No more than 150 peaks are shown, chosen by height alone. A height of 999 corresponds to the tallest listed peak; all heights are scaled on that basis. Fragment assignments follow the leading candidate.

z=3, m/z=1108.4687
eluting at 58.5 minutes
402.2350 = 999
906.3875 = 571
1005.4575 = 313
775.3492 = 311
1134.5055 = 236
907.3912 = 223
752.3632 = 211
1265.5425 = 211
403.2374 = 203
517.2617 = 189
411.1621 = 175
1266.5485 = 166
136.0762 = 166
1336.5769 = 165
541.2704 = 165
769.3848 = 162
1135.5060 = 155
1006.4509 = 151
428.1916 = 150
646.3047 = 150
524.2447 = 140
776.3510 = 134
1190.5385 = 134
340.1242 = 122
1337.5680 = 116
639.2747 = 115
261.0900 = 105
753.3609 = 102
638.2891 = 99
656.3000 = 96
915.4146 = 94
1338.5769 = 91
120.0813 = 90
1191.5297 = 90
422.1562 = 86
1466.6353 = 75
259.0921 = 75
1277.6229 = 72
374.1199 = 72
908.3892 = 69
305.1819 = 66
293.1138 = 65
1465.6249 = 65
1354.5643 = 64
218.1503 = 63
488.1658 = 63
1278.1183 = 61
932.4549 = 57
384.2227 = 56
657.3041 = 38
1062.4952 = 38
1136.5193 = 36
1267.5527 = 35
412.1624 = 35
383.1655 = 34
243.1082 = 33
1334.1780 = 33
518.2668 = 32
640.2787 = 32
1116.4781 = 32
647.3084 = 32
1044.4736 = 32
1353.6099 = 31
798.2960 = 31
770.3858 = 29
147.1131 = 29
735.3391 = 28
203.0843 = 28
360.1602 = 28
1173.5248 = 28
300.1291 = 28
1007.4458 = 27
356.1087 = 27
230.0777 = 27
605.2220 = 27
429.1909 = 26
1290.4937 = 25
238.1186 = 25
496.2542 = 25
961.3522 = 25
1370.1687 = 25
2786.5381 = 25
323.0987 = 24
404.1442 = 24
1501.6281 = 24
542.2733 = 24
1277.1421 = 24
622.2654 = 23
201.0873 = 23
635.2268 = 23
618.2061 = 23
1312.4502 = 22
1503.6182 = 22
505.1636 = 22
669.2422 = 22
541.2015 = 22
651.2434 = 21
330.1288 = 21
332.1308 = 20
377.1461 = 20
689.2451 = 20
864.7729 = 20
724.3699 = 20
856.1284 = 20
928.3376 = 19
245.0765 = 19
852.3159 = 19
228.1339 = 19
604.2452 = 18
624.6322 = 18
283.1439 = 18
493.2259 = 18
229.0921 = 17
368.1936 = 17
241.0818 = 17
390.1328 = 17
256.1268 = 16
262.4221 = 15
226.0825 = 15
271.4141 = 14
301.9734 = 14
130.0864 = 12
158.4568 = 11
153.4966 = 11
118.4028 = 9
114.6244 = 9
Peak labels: y1 = 147.1131 | y2 = 218.1503 | y3 = 305.1819 | y4 = 402.2350 | y5 = 517.2617 | y6 = 646.3047 | y7 = 775.3492 | y8 = 906.3875 | y9 = 1005.4575 | y10 = 1134.5055 | y11 = 1265.5425 | y12 = 1336.5769 | y13 = 1465.6249 | b2 = 243.1082 | b4 = 428.1916 | b5 = 541.2704 | b6 = 656.3000 | b7 = 769.3848 | b8 = 932.4549 | b10 = 1190.5385 | b11 = 1353.6099 | y1-NH3 = 130.0864 | y4-H2O = 384.2227 | y10-H2O = 1116.4781 | b2-NH3 = 226.0825 | b3-NH3 = 340.1242 | b4-NH3 = 411.1621 | b5-NH3 = 524.2447 | b6-H2O = 638.2891 | b6-NH3 = 639.2747 | b7-NH3 = 752.3632 | b8-NH3 = 915.4146 | b9-NH3 = 1044.4736 | int EA = 201.0873 | int AM = 203.0843 | int NN = 229.0921 | int ND = 230.0777 | int EE-H2O = 241.0818 | int DE = 245.0765 | int EE = 259.0921 | int ME = 261.0900 | int YE = 293.1138 | int NNA = 300.1291 | int EEA = 330.1288 | int EAM = 332.1308 | int DEE-H2O = 356.1087 | int MEV = 360.1602 | int DEE = 374.1199 | int FND = 377.1461 | int MEE = 390.1328 | int YEE-H2O = 404.1442 | int YEE = 422.1562 | int NDEE = 488.1658 | int MEED = 505.1636 | F immonium = 120.0813 | Y immonium = 136.0762 | y4 iso1 = 403.2374 | b4-NH3 iso1 = 412.1624 | b4 iso1 = 429.1909 | y5 iso1 = 518.2668 | b5 iso1 = 542.2733 | b6-NH3 iso1 = 640.2787 | y6 iso1 = 647.3084 | b6 iso1 = 657.3041 | b7-NH3 iso1 = 753.3609 | b7 iso1 = 770.3858 | y7 iso1 = 776.3510 | y8 iso1 = 907.3912 | y8 iso2 = 908.3892 | y10 iso1 = 1135.5060 | y10 iso2 = 1136.5193 | y11 iso1 = 1266.5485 | y11 iso2 = 1267.5527 | y13 iso1 = 1466.6353
Best hit: QNNAIDIYEEYFNDEEAMEVMEEDPSAK (prob. 0.99)
Modifications: none
Monoisotopic mass: 3322.3806 Da
Matched intensity: 83%
Backbone bonds with an ion: 21 of 27
Protein: Dynein axonemal intermediate chain 2 (DNAI2, Q9GZS0)
Protein's organism: Homo sapiens
Residues the ladder does not order: Q1-N2, N3-A4, F12-E15

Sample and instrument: Biological source: Homo sapiens. The peptides come from proteins digested with trypsin. Spectra were acquired by HCD fragmentation.